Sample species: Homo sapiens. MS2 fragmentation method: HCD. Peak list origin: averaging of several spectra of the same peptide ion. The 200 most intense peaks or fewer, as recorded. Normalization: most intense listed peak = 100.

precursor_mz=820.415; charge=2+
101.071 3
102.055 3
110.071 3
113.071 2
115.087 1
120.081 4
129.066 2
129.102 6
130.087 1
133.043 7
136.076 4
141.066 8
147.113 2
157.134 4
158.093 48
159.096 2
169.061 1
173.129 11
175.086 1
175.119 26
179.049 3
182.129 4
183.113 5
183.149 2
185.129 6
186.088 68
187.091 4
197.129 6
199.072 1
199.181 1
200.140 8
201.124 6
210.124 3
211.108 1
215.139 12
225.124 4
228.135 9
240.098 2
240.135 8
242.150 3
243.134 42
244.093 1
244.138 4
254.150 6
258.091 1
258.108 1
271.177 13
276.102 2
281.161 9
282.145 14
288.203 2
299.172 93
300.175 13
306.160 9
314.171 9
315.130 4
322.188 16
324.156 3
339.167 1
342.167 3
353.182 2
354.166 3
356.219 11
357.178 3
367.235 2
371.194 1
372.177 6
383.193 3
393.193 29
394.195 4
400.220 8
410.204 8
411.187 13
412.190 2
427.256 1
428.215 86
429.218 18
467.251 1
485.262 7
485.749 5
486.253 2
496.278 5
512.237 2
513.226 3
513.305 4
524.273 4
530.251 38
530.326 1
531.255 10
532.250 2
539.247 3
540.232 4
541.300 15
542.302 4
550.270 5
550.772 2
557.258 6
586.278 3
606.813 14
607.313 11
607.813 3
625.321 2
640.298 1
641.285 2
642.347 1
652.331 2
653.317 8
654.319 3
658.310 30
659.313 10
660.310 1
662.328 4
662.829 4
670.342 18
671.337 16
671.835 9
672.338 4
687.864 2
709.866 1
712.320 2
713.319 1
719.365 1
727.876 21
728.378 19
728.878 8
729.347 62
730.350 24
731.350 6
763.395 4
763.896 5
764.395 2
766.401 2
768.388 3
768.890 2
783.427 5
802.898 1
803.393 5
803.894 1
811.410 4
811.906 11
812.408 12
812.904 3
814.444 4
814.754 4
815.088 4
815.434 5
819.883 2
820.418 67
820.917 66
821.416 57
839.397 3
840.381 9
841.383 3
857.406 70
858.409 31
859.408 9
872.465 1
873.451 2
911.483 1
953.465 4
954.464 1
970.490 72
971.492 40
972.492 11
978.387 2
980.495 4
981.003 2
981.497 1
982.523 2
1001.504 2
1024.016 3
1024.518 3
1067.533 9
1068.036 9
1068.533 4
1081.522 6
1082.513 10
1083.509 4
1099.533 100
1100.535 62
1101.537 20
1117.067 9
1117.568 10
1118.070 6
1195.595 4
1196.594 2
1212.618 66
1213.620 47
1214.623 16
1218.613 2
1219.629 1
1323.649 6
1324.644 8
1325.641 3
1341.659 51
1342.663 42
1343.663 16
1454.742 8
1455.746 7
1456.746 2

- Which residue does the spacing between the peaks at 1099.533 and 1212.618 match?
  The peaks are 113.085 apart, matching leucine or isoleucine (L/I) with residue mass 113.084.

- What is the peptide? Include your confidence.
  NALEIELQAQHSMR, probability 99%

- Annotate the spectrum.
  101.071 [immonium Q], 102.055 [immonium E], 110.071 [immonium H], 157.134 [int AL-CO], 158.093 [a2], 159.096 [a2 isotope], 169.061 [b2-NH3], 175.119 [y1], 185.129 [int AL], 186.088 [b2], 187.091 [b2 isotope], 215.139 [int LE-CO], 225.124 [int LE-H2O], 242.150 [int LQ], 243.134 [int LE], 244.138 [int LE isotope], 271.177 [a3], 281.161 [b3-H2O], 282.145 [b3-NH3], 299.172 [b3], 300.175 [b3 isotope], 306.160 [y2], 314.171 [int ALE], 353.182 [int ELQ-H2O], 354.166 [int EIE-H2O], 356.219 [int LEI], 371.194 [int ELQ], 372.177 [int EIE], 393.193 [y3], 394.195 [y3 isotope], 400.220 [a4], 410.204 [b4-H2O], 411.187 [b4-NH3], 412.190 [b4-NH3 isotope], 427.256 [int ALEI], 428.215 [b4], 429.218 [b4 isotope], 485.262 [int LEIE], 485.749 [y8++], 486.253 [y8++ isotope], 512.237 [y4-H2O], 513.226 [y4-NH3], 513.305 [a5], 524.273 [b5-NH3], 530.251 [y4], 531.255 [y4 isotope], 532.250 [y4 2nd isotope], 541.300 [b5], 542.302 [b5 isotope], 550.270 [y9++], 550.772 [y9++ isotope], 606.813 [y10++], 607.313 [y10++ isotope], 607.813 [y10++ 2nd isotope], 640.298 [y5-H2O], 641.285 [y5-NH3], 642.347 [a6], 652.331 [b6-H2O], 653.317 [b6-NH3], 654.319 [b6-NH3 isotope], 658.310 [y5], 659.313 [y5 isotope], 660.310 [y5 2nd isotope], 662.328 [y11-H2O++], 662.829 [y11-H2O++ isotope], 670.342 [b6], 671.337 [b6 isotope], 672.338 [b6 2nd isotope], 712.320 [y6-NH3], 713.319 [y6-NH3 isotope], 719.365 [y12-NH3++], 727.876 [y12++], 728.378 [y12++ isotope], 728.878 [y12++ 2nd isotope], 729.347 [y6], 730.350 [y6 isotope], 731.350 [y6 2nd isotope], 763.395 [y13++], 763.896 [y13++ isotope], 764.395 [y13++ 2nd isotope], 766.401 [b7-NH3], 783.427 [b7], 811.410 [p-H2O++], 811.906 [p-NH3++], 812.408 [p-NH3++ isotope], 812.904 [p-NH3++ 2nd isotope], 820.418 [p++], 820.917 [p++ isotope], 821.416 [p++ 2nd isotope], 839.397 [y7-H2O], 840.381 [y7-NH3], 841.383 [y7-NH3 isotope], 857.406 [y7], 858.409 [y7 isotope], 859.408 [y7 2nd isotope], 911.483 [b8], 953.465 [y8-NH3], 954.464 [y8-NH3 isotope], 970.490 [y8], 971.492 [y8 isotope], 972.492 [y8 2nd isotope], 982.523 [b9], 1081.522 [y9-H2O], 1082.513 [y9-NH3], 1083.509 [y9-NH3 isotope], 1099.533 [y9], 1100.535 [y9 isotope], 1101.537 [y9 2nd isotope], 1195.595 [y10-NH3], 1196.594 [y10-NH3 isotope], 1212.618 [y10], 1213.620 [y10 isotope], 1214.623 [y10 2nd isotope], 1323.649 [y11-H2O], 1324.644 [y11-NH3], 1325.641 [y11-NH3 isotope], 1341.659 [y11], 1342.663 [y11 isotope], 1343.663 [y11 2nd isotope], 1454.742 [y12], 1455.746 [y12 isotope], 1456.746 [y12 2nd isotope]

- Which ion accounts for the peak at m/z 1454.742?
  The signal at m/z 1454.742 corresponds to y12, namely the last 12 residues (LEIELQAQHSMR), charge 1+.

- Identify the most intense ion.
  m/z 1099.533 is identified as y9, representing the last 9 residues (ELQAQHSMR), charge 1+.

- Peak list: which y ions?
  y1, y2, y3, y4, y5, y6, y7, y8, y9, y10, y11, y12 and y13.

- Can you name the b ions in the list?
  b2, b3, b4, b5, b6, b7, b8 and b9.